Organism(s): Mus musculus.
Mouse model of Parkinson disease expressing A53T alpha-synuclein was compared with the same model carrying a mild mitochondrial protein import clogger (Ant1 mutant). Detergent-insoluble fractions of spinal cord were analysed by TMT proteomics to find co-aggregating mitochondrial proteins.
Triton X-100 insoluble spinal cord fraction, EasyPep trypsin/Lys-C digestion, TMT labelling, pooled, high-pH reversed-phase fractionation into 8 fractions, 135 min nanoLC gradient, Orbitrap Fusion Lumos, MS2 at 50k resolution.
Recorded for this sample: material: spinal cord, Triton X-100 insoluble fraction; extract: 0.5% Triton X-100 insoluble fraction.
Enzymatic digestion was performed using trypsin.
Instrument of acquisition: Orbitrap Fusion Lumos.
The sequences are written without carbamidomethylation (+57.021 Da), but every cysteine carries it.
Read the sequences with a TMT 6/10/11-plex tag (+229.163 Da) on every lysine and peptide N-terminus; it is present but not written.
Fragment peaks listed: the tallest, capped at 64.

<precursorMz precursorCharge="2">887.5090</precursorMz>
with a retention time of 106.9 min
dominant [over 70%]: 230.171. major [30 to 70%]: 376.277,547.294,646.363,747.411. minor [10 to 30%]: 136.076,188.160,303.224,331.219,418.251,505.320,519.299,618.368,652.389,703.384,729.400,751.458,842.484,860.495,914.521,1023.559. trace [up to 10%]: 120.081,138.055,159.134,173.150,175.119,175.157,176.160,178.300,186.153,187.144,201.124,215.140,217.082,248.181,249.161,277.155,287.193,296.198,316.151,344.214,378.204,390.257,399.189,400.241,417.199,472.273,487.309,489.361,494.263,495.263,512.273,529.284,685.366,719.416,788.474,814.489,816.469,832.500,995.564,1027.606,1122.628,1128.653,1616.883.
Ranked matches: {"TSQ(deam)VTLYVFEK": "confident, 99%"}
PTMs: deamidation on Q3
Formula: C77[13C]8H134N14[15N]2O24
Precursor mass error: +3.9 ppm
Bond coverage: 10 of 10
Protein's organism: Mus musculus
Labelled peaks: imm. F (120.08), imm. Y (136.08), internal TL-CO (187.14), internal VT (201.12), internal TL (215.14), internal SQ(deam) (217.08), whole tag (230.17), internal LY-CO (249.16), internal LY (277.16), a1 (303.22), internal SQ(deam)V (316.15), b1 (331.22), y1 (376.28), internal TLY (378.20), a2 (390.26), b2-H2O (400.24), internal SQ(deam)VT (417.20), b2 (418.25), y2-H2O (487.31), y2 (505.32), a3 (519.30), b3-H2O (529.28), b3 (547.29), a4 (618.37), b4 (646.36), y3 (652.39), a5 (719.42), b5-H2O (729.40), b5 (747.41), y4 (751.46), a6 (832.50), b6-H2O (842.48), b6 (860.50), y5 (914.52), a7 (995.56), b7 (1023.56), y6 (1027.61), b8 (1122.63), y7 (1128.65)